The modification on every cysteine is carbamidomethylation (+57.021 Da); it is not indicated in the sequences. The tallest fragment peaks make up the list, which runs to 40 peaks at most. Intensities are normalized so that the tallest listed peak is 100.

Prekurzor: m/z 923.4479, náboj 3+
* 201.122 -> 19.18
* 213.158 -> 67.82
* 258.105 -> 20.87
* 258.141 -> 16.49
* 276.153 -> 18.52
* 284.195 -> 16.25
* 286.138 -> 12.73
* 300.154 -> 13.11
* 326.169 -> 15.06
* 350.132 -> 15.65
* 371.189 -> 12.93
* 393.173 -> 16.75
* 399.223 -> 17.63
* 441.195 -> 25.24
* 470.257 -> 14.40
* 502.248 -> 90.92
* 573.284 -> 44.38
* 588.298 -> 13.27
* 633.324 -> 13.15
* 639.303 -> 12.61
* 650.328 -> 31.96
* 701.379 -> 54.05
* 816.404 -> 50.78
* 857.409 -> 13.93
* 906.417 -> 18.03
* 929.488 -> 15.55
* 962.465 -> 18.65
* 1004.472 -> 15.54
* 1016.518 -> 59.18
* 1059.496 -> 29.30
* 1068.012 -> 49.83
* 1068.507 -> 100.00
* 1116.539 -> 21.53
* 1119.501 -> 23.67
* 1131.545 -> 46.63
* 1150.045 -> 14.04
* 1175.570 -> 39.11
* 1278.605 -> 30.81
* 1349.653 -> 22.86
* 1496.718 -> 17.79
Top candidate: VLADAYPDLN(+0.98)QAFAFDSIDKAPEEK
Match confidence: possible, 60%
Runners-up: VLADAYPDLNQ(+0.98)AFAFDSIDKAPEEK, unlikely, 35%
Peak identities for the leading candidate: 276.153 (y2) | 502.248 (y4) | 573.284 (y5) | 701.379 (y6) | 816.404 (y7) | 929.488 (y8) | 1016.518 (y9) | 1131.545 (y10) | 1278.605 (y11) | 1349.653 (y12) | 1496.718 (y13) | 962.465 (y17^2) | 1068.507 (y19^2) | 1150.045 (y20^2) | 213.158 (b2) | 284.195 (b3) | 399.223 (b4) | 470.257 (b5) | 633.324 (b6) | 258.141 (y2-18) | 1059.496 (y19-18^2) | 201.122 (SI internal) | 258.105 (ADA internal) | 300.154 (LAD internal) | 326.169 (PDL internal) | 350.132 (DAY internal) | 371.189 (LADA internal) | 441.195 (PDLN(+0.98) internal)

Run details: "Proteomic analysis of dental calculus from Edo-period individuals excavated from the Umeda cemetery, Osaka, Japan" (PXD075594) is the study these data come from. The sample was digested using trypsin. Acquisition details: instrument Q Exactive Plus, fragmentation HCD.